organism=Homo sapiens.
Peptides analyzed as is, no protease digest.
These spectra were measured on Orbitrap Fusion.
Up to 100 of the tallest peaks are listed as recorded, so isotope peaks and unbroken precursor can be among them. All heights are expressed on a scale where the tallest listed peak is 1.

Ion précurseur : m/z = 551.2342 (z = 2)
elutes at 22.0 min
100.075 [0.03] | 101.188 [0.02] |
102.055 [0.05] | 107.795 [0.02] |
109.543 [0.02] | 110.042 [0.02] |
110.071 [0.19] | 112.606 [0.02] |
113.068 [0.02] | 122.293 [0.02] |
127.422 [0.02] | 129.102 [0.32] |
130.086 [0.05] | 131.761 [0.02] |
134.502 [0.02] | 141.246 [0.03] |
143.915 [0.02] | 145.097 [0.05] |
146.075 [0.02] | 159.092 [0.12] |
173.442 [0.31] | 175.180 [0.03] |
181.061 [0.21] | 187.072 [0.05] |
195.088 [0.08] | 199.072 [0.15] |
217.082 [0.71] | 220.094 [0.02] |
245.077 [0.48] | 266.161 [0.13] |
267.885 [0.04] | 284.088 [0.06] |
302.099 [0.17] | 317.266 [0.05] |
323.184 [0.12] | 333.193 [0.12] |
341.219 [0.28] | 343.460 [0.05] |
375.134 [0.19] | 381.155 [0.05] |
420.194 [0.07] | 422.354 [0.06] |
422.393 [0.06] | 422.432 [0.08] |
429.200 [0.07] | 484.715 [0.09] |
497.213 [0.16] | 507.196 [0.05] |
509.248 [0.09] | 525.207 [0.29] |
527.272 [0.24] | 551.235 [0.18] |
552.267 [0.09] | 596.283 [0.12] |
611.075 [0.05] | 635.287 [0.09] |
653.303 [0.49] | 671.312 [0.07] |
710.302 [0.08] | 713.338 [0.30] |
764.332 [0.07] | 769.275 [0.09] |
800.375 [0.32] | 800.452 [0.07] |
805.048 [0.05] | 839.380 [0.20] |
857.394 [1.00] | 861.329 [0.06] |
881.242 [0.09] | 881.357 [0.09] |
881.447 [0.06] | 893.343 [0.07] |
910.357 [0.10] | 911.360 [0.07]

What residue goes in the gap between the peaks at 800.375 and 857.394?
The gap amounts to 57.019; the matching residue is glycine (G) at residue mass 57.021.

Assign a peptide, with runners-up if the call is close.
DEGSGEGHKW (prob. 99%)

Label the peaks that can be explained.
{"857.394": "y8", "217.082": "a2", "245.077": "b2", "800.375": "y7", "713.338": "y6", "527.272": "y4", "839.380": "y8-18", "110.071": "imm H", "551.235": "p(2+)", "302.099": "b3", "266.161": "int. HK", "159.092": "imm W", "323.184": "int. GHK", "333.193": "y2", "769.275": "b8", "484.715": "y9-18(2+)", "195.088": "int. GH", "429.200": "y8(2+)", "420.194": "y8-18(2+)", "284.088": "b3-18", "187.072": "int. EG", "381.155": "int. GEGH", "102.055": "imm E"}

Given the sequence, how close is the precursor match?
Theoretical m/z 551.2334; mass error +1.4 ppm.